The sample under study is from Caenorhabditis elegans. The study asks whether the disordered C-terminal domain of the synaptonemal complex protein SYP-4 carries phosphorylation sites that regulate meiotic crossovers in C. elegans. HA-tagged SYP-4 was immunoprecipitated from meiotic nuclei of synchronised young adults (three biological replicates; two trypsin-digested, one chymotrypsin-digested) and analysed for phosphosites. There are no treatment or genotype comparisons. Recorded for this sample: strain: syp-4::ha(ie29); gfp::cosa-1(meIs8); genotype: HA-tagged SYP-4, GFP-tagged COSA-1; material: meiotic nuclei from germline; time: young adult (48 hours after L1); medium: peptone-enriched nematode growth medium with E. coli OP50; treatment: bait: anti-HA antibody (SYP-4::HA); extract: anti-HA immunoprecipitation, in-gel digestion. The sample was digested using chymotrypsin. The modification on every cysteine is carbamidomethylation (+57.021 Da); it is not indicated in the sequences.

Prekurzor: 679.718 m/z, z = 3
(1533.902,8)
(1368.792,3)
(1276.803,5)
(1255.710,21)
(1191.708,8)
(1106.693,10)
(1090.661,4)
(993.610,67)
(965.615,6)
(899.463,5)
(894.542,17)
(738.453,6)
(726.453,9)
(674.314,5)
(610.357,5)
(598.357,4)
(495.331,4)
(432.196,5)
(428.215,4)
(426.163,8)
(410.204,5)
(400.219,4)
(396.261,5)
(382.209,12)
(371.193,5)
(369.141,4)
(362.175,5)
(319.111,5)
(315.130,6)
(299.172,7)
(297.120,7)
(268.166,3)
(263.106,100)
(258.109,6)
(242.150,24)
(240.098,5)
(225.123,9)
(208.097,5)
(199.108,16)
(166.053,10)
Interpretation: LQEQGIIPGIKVDKGVVPM(+15.99) 90%
Chemical formula: C91H157N23O27S; Theoretical neutral mass: 2036.1340 Da; Matched intensity: 55%; Bonds covered: 7 of 18; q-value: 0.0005; Protein: Fructose-bisphosphate aldolase 1 (aldo-1, P54216); Protein positions: 98-116; Taxon: Caenorhabditis elegans; Peptide ends: one end was not made by the enzyme; Order taken from the database: L1-Q2, Q4-I6, P8-V16
Explained peaks: 166.053 (y1+) | 263.106 (y2+) | 362.175 (y3+) | 1255.710 (y12+) | 1368.792 (y13+) | 242.150 (b2+) | 371.193 (b3+) | 199.108 (y2-CH4SO+) | 1191.708 (y12-CH4SO+) | 225.123 (b2-NH3+) | 268.166 (internal-IPG) | 297.120 (internal-EQG-H2O) | 299.172 (internal-QGI) | 315.130 (internal-EQG) | 396.261 (internal-PGIK) | 400.219 (internal-VDKG) | 428.215 (internal-EQGI) | 495.331 (internal-PGIKV) | 610.357 (internal-PGIKVD)